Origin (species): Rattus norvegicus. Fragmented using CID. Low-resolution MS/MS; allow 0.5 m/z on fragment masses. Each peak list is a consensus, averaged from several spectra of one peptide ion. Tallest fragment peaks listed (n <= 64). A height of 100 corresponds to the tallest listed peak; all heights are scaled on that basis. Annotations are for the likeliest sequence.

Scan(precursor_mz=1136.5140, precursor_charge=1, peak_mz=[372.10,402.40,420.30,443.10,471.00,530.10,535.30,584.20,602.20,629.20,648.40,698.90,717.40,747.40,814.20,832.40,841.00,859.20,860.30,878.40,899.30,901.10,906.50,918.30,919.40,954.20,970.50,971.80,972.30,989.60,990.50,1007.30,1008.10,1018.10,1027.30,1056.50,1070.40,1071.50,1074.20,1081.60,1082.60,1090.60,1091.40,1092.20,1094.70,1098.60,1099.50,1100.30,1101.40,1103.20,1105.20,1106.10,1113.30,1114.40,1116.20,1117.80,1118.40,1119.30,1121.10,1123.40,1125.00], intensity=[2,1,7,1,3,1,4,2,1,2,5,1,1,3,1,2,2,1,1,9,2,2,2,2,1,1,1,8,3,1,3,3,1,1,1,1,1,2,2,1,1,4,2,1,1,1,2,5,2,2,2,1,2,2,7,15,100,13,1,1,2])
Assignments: 1118.40 (parent-H2O); 878.40 (y8); 648.40 (y6); 535.30 (y5); 747.40 (y7)
Candidate sequences: {"EEMVLDDSAK": 0.99}
Modified residues: none
Molecular formula: C46H77N11O20S
Calculated monoisotopic mass: 1135.5067 Da
Bond coverage: 4 of 9
From protein: Sarcoplasmic/endoplasmic reticulum calcium ATPase 1 (Atp2a1, Q64578)
Taxon: Rattus norvegicus